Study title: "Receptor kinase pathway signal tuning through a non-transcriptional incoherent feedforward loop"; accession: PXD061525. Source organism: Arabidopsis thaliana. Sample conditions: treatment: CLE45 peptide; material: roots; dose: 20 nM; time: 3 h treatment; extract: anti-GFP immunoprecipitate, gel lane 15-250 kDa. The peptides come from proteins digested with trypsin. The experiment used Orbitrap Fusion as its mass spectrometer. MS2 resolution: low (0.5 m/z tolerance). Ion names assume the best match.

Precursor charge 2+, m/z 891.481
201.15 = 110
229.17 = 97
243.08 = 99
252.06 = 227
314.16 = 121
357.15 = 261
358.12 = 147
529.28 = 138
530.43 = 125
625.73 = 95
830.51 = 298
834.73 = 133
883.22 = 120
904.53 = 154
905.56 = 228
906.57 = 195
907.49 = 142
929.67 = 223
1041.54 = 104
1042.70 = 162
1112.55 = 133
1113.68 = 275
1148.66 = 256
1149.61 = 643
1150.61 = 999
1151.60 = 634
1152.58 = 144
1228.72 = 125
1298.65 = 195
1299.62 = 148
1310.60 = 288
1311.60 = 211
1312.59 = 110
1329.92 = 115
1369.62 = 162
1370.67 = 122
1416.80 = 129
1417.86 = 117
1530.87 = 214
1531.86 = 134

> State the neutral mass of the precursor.
Computed: 1780.947 Da. Method: (m/z − 1.00728) × 2.

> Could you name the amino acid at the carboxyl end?
R, arginine.

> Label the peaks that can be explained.
m/z 830.51: y8
m/z 929.67: y9 +V
m/z 1042.70: y10 +L
m/z 1113.68: y11 +A
m/z 1228.72: y12 +D
m/z 1329.92: y13 +T
m/z 1416.80: y14 +S
m/z 1530.87: y15 +N
m/z 834.73: y16^2 +H
m/z 252.06: b2 +NH
m/z 229.17: y2-NH3
m/z 1417.86: y14 M+1
m/z 1531.86: y15 M+1

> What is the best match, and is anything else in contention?
NHNSTDALVGLVTTLAR
Confidence: very high

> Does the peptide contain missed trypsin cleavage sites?
Missed sites: 0.

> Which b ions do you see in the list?
b2.